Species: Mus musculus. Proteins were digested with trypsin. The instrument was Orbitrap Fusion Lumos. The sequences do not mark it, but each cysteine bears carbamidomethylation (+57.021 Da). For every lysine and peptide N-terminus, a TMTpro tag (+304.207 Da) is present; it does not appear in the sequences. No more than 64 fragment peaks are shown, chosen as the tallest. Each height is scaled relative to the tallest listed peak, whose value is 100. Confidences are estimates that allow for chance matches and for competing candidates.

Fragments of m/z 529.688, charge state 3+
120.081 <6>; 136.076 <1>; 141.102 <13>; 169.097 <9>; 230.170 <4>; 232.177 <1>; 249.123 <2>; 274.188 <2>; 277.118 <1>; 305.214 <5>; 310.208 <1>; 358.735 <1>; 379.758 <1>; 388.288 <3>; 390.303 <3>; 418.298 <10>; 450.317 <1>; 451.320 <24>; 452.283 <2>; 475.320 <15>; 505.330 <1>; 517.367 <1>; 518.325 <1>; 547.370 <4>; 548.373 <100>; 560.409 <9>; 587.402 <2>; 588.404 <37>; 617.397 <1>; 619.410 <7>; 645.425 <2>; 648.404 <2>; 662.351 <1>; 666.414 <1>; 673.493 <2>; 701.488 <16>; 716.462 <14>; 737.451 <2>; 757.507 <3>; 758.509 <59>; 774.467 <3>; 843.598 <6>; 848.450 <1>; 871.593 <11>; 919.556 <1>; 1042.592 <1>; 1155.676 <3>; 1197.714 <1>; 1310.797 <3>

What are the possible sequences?
LGLLGLPAPK
Confidence: 0.99

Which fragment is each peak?
548.37 = y2; 758.51 = b5; 588.40 = b3; 451.32 = y1; 701.49 = b4; 475.32 = b2; 716.46 = y4; 141.10 = int(PA-CO); 871.59 = b6; 418.30 = b1; 560.41 = a3; 169.10 = int(PA); 619.41 = y3; 843.60 = a6; 305.21 = tag ion; 390.30 = a1; 673.49 = a4; 310.21 = y3++; 358.74 = y4++

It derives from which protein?
Cell division cycle 5-like protein (Cdc5l, Q6A068), residues 478 to 487.

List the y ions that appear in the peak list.
y1, y2, y3 and y4.

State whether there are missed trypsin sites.
No site was missed.

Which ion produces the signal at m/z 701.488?
That's b4 at m/z 701.488, in other words the first 4 residues (LGLL), charge 1+.